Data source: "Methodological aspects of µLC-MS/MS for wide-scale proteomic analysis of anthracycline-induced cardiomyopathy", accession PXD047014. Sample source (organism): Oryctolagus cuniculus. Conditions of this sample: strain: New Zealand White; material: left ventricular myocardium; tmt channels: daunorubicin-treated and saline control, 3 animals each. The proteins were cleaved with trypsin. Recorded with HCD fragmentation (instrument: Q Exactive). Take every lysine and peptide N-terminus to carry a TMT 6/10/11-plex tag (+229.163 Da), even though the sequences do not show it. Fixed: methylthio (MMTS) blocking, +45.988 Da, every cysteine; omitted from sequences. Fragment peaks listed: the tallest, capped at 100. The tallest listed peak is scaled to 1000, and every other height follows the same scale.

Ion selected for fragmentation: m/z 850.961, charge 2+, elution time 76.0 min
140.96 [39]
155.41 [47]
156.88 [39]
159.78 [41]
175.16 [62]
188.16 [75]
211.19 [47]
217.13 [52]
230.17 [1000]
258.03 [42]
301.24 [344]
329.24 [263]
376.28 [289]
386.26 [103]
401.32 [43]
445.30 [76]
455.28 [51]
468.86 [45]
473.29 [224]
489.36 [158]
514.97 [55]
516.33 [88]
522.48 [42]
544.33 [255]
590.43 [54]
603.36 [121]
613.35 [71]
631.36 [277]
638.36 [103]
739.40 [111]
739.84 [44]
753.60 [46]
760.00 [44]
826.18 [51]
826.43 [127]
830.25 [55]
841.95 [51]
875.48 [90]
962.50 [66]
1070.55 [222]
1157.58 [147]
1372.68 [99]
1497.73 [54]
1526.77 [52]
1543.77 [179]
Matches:
#1 VGSASPFSTCLK | 99%
Modified residues: only the fixed ones; Formula: C69[13C]8H127N15[15N]2O21S2; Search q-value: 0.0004; Source protein: Alpha-sarcoglycan (SGCA, Q28686); Taxon: Oryctolagus cuniculus; Neutral mass: 1699.907 Da; Residues whose order the peaks leave open: P6-F7
Ions assigned:
230.17	tag ion
301.24	a1+
329.24	b1+
376.28	y1+
386.26	b2+
445.30	a3+
455.28	b3-H2O+
473.29	b3+
489.36	y2+
516.33	a4+
544.33	b4+
603.36	a5+
613.35	b5-H2O+
631.36	b5+
638.36	y3+
739.40	y4+
826.43	y5+
841.95	p-H2O++
875.48	b7+
962.50	b8+
1070.55	y7+
1157.58	y8+
1372.68	y11+